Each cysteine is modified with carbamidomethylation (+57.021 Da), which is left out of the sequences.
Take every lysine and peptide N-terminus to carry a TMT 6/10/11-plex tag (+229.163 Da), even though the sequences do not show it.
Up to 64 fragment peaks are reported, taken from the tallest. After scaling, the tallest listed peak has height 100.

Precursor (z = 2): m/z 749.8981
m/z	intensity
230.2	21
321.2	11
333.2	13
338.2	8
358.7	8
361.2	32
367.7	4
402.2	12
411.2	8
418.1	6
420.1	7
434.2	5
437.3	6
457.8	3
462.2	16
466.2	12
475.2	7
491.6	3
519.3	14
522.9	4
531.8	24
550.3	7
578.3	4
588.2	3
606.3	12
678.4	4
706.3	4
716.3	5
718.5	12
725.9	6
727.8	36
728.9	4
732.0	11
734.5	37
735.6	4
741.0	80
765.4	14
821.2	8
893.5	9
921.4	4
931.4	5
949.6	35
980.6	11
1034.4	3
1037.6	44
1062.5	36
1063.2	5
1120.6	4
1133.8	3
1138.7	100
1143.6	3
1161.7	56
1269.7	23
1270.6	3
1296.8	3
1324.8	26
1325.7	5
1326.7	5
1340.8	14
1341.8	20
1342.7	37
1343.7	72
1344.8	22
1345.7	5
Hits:
1. MTGSQSQLVYR | very strong, 99%
Modified residues: only the fixed ones
Chemical formula: C61[13C]4H108N17[15N]O20S
Error: +0.3 ppm
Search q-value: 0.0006
Residues the ladder does not order: none
Fragment assignments:
1138.7 → y10
741.0 → precursor-H2O²⁺
1161.7 → b9
1037.6 → y9
734.5 → b5
1062.5 → b8
949.6 → b7
361.2 → b1
1324.8 → b10
462.2 → b2
765.4 → y6
519.3 → b3
333.2 → a1
606.3 → b4
980.6 → y8
321.2 → y2-NH3
893.5 → y7
338.2 → y2
550.3 → y4
437.3 → y3
1325.7 → b10 M+1
434.2 → a2
735.6 → b5 M+1
1120.6 → y10-H2O
678.4 → y5
578.3 → a4
1143.6 → b9-H2O
1296.8 → a10
588.2 → b4-H2O
1133.8 → a9

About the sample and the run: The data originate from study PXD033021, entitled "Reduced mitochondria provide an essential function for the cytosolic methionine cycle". Sample source (organism): Paratrimastix pyriformis. The sample was digested using trypsin. Acquisition: CID on Orbitrap Fusion. Low-resolution MS/MS; allow 0.5 m/z on fragment masses.